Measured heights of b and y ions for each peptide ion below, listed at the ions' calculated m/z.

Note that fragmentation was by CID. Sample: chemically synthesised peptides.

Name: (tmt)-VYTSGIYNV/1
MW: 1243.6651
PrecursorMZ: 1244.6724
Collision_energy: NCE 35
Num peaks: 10
492.302 14 b2
565.298 2 y5
593.350 18 b3
652.330 3 y6
680.382 17 b4
737.403 55 b5
850.487 100 b6
916.441 7 y8
1013.551 79 b7
1127.593 67 b8

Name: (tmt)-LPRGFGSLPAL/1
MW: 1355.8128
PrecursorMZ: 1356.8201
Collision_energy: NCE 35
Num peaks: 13
413.276 1 y4
557.329 3 y6
596.408 32 b3
653.430 8 b4
761.419 4 y8
800.498 10 b5
857.519 13 b6
917.520 4 y9
944.552 22 b7
1014.573 100 y10
1057.636 53 b8
1154.688 10 b9
1225.725 70 b10

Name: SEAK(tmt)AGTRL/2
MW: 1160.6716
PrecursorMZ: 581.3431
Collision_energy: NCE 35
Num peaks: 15
217.082 1 b2
288.119 2 b3
387.221 1 b6^2
389.251 1 y3
437.787 4 y6^2
446.272 4 y4
473.306 100 y7^2
515.796 38 b8^2
517.309 11 y5
537.827 5 y8^2
645.377 9 b4
716.414 6 b5
773.435 5 b6
874.483 6 b7
945.604 1 y7

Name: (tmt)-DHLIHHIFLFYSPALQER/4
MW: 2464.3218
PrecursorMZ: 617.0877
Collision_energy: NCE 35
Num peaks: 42
175.119 1 y1
273.156 1 y4^2
304.162 3 y2
345.197 2 b1
354.716 1 b4^2
357.201 63 y6^2
400.717 26 y7^2
414.903 4 b8^3
423.245 2 b5^2
432.220 12 y3
452.598 6 b9^3
482.256 9 b2
491.775 5 b6^2
501.621 13 b10^3
540.956 2 y13^3
545.304 20 y4
548.317 10 b7^2
555.783 28 y9^2
584.986 100 b12^3
586.642 11 y14^3
595.340 13 b3
621.851 5 b8^2
624.337 2 y15^3
641.016 7 b14^3
662.032 4 y16^3
678.393 31 b9^2
685.859 2 y11^2
707.718 2 y17^3
708.424 3 b4
713.394 62 y6
721.396 5 b16^3
742.401 3 y12^2
751.927 63 b10^2
764.411 5 b17^3
800.426 16 y7
810.930 2 y13^2
833.459 47 b11^2
845.483 2 b5
876.975 47 b12^2
879.460 3 y14^2
961.020 3 b14^2
963.489 5 y8

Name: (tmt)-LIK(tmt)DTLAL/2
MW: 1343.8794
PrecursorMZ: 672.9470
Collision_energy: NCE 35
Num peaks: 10
343.254 7 b1
456.338 4 b2
464.815 100 b4^2
501.823 2 y7^2
515.339 35 b5^2
571.881 45 b6^2
607.400 78 b7^2
889.556 6 y6
928.623 1 b4
1002.640 8 y7

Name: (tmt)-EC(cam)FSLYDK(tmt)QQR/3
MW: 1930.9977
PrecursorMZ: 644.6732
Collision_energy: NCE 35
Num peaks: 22
303.178 2 y2
359.213 8 b1
394.751 100 y4^2
431.236 2 y3
452.264 5 y5^2
519.243 6 b2
533.796 6 y6^2
590.338 5 y7^2
633.854 8 y8^2
666.312 6 b3
707.388 2 y9^2
751.392 21 b8^2
753.344 14 b4
787.403 22 y10^2
788.494 15 y4
815.421 23 b9^2
866.428 20 b5
879.450 42 b10^2
903.521 5 y5
1029.491 4 b6
1066.584 2 y6
1144.518 38 b7

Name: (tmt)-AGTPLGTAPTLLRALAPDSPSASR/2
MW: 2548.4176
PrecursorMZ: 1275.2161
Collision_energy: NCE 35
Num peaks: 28
459.276 2 b3
517.273 2 y5
604.305 59 y6
669.413 1 b5
816.385 3 y8
827.482 2 b7
867.527 1 b16^2
887.422 2 y9
898.520 3 b8
941.013 1 y19^2
973.567 7 b18^2
1000.506 2 y10
1017.083 1 b19^2
1046.081 4 y21^2
1071.543 4 y11
1096.620 2 b10
1125.116 2 y23^2
1144.644 2 b22^2
1188.160 5 b23^2
1209.704 2 b11
1227.644 4 y12
1322.788 1 b12
1478.889 3 b13
1549.926 1 b14
1651.913 1 y16
1663.010 3 b15
1734.047 6 b16
1946.127 100 b18

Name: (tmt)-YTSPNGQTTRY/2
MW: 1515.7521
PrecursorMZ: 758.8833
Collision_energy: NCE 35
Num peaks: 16
393.234 52 b1
439.230 8 y3
494.281 40 b2
540.278 12 y4
581.313 80 b3
668.336 68 y5
725.358 16 y6
792.409 28 b5
839.401 4 y7
849.430 20 b6
936.453 84 y8
977.489 48 b7
1023.485 60 y9
1078.537 20 b8
1124.533 100 y10
1179.584 12 b9

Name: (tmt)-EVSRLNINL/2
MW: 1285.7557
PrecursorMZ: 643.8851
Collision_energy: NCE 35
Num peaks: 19
246.145 6 y2
351.211 16 b4^2
359.213 30 b1
407.753 5 b5^2
415.248 9 y7^2
458.281 18 b2
464.774 44 b6^2
473.272 4 y4
521.316 34 b7^2
545.313 12 b3
578.338 100 b8^2
586.356 37 y5
701.414 8 b4
742.457 7 y6
814.498 5 b5
829.489 21 y7
928.557 48 y8
1041.625 11 b7
1155.668 2 b8